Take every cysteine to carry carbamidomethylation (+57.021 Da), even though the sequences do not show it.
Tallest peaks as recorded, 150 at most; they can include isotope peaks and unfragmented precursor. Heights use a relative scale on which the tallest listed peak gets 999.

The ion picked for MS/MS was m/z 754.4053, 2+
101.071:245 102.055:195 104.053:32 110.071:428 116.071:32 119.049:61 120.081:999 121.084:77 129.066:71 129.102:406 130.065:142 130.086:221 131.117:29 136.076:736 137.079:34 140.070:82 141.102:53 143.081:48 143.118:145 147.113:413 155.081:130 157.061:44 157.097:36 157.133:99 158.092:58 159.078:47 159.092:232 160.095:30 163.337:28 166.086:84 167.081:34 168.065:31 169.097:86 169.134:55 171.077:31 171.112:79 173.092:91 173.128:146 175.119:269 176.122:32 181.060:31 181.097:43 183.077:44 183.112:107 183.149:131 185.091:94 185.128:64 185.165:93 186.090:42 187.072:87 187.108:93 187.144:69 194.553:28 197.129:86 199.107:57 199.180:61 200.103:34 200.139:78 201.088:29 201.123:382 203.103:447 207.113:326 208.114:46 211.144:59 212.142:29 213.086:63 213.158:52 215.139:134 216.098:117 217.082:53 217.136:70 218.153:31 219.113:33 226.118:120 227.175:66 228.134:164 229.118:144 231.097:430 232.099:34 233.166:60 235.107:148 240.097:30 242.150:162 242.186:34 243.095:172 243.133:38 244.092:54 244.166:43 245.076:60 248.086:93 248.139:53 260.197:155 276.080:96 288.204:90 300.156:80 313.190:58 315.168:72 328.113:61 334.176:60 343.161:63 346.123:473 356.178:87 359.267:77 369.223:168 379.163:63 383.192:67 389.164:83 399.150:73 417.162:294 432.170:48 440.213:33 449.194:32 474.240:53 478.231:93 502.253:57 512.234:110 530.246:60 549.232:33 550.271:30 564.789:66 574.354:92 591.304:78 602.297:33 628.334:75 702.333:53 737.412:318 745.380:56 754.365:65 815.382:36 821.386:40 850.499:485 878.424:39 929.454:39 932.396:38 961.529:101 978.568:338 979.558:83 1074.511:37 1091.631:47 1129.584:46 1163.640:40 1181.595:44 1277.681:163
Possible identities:
1. TEDALQLYSQVIK, probability 99%
Precursor mass error: +2.0 ppm
Matched intensity: 39%
Cleavages seen: 10 of 12
Stretches of unproven order: T1-E2, S9-Q10
Labelled peaks:
y1	147.113
y2	260.197
y3	359.267
y5	574.354
y6	737.412
y7	850.499
y8	978.568
y9	1091.631
b2	231.097
b3	346.123
b4	417.162
b5	530.246
y1-H2O	129.102
y1-NH3	130.086
y2-H2O	242.186
y8-NH3	961.529
b2-H2O	213.086
b3-H2O	328.113
b4-H2O	399.150
b5-H2O	512.234
a2	203.103
a4	389.164
a5	502.253
internal-DAL	300.156
internal-SQV	315.168
internal-YSQ	379.163
internal-YSQV	478.231
imm. Q	101.071
imm. E	102.055
imm. Y	136.076
imm. Y M+1	137.079
b2 M+1	232.099

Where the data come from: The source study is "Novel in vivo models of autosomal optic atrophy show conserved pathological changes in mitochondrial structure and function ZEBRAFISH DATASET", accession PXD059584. The sample was taken from Danio rerio. The sample: material: larval heads. Proteins were digested with trypsin. The mass spectrometer was Q Exactive. Fragments with a clear isotope pattern were recalculated as singly charged ions.